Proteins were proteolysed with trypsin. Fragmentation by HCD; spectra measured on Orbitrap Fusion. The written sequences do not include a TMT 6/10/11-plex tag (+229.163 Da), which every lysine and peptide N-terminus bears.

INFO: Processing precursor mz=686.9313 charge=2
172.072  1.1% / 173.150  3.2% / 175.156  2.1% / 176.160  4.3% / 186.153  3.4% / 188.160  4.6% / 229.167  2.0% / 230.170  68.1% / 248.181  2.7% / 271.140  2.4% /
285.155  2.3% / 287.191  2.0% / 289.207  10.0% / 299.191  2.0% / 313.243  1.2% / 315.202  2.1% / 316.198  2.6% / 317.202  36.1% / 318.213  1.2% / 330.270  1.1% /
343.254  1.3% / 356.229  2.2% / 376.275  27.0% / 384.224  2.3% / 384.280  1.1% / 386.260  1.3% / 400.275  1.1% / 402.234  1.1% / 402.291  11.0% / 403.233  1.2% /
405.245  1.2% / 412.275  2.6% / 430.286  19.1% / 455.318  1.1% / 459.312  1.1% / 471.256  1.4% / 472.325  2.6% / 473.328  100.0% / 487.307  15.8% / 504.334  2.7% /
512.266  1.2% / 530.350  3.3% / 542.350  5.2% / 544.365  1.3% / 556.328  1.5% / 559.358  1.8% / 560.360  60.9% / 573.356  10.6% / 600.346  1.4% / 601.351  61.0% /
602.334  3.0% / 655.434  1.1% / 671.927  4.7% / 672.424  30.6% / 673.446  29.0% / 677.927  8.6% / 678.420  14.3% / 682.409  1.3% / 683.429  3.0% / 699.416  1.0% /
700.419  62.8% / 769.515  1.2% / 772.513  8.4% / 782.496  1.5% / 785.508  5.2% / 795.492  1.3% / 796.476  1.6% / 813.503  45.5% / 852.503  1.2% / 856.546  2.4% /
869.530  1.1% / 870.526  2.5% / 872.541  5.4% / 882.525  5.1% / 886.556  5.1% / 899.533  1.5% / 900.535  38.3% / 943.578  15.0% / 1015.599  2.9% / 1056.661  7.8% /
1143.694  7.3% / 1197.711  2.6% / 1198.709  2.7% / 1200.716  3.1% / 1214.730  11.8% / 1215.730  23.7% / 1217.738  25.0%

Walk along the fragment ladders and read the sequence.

The neutral mass calculated from the precursor m/z 686.9313 and charge 2+ is 1371.848 Da.

y ladder as read from the C-terminus, with water plus a proton (19.018) as the base:
y1 376.275: +357.257 = K(+229.16)
y2 473.328: +97.053 = P
y3 560.360: +87.032 = S
y4 673.446: +113.086 = L/I
y5 772.513: +99.067 = V
y6 886.556: +114.043 = N
y7 943.578: +57.022 = G
y8 1056.661: +113.083 = L/I
What is left from the last y ion to MH+: 316.19 = S with the terminal +229.16

From a start of one proton (1.007), the b ions read from the N-terminal end:
b1 317.202: +316.195 = S with the terminal +229.16
b2 430.286: +113.084 = L/I
b3 487.307: +57.021 = G
b4 601.351: +114.044 = N
b5 700.419: +99.068 = V
b6 813.503: +113.084 = L/I
b7 900.535: +87.032 = S
From the final b ion to the full peptide (MH+, water subtracted): 454.31 = a gap that could be K(+229.16) + P

Matched to SLGNVISPK, 1371.849 Da calc. The masses do not tell L from I, so that choice is not read from the ladders.

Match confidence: 99%
Explained peaks: 172.07 is int GN, 230.17 is whole tag, 271.14 is int GNV, 285.16 is int LGN, 289.21 is a1, 317.20 is b1, 376.28 is y1, 384.22 is int LGNV, 402.29 is a2, 412.28 is b2-H2O, 430.29 is b2, 455.32 is y2-H2O, 459.31 is a3, 473.33 is y2, 487.31 is b3, 542.35 is y3-H2O, 560.36 is y3, 573.36 is a4, 601.35 is b4, 655.43 is y4-H2O, 672.42 is a5, 673.45 is y4, 677.93 is prec-H2O++, 678.42 is prec-NH3++, 682.41 is b5-H2O, 700.42 is b5, 772.51 is y5, 785.51 is a6, 795.49 is b6-H2O, 796.48 is b6-NH3, 813.50 is b6, 869.53 is y6-NH3, 872.54 is a7, 882.53 is b7-H2O, 886.56 is y6, 900.54 is b7, 943.58 is y7, 1056.66 is y8